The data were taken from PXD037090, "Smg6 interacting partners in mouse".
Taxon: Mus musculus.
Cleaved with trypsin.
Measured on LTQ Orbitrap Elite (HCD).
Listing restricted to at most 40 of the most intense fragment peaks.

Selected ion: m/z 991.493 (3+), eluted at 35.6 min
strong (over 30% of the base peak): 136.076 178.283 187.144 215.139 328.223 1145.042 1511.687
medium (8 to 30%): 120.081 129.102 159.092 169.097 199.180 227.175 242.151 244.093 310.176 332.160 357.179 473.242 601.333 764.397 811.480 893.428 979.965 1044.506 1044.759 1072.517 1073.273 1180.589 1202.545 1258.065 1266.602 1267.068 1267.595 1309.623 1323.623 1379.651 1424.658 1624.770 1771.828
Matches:
#1 TLLLQDPAYWFLSDESSLEYKYYK	very strong
Chemical formula: C142H202N28O42; Calculated mass: 2971.4531 Da; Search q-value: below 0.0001; Residues whose order the peaks leave open: T1-L2, L4-Q5, P7-W10, S16-E19, Y23-K24
Peak assignments:
* 120.081 = F immonium
* 129.102 = y1-H2O
* 136.076 = Y immonium
* 159.092 = W immonium
* 169.097 = int(PA)
* 187.144 = a2
* 199.180 = int(LL-CO)
* 215.139 = b2
* 227.175 = int(LL)
* 242.151 = int(LQ)
* 244.093 = int(QD)
* 310.176 = y2
* 328.223 = b3
* 332.160 = int(PAY)
* 357.179 = int(LQD)
* 473.242 = y3
* 601.333 = y4
* 764.397 = y5
* 1145.042 = y18²⁺
* 1180.589 = y9
* 1202.545 = y19²⁺
* 1258.065 = y20-NH3²⁺
* 1309.623 = y10
* 1323.623 = b22-NH3²⁺
* 1424.658 = y11
* 1511.687 = y12
* 1624.770 = y13
* 1771.828 = y14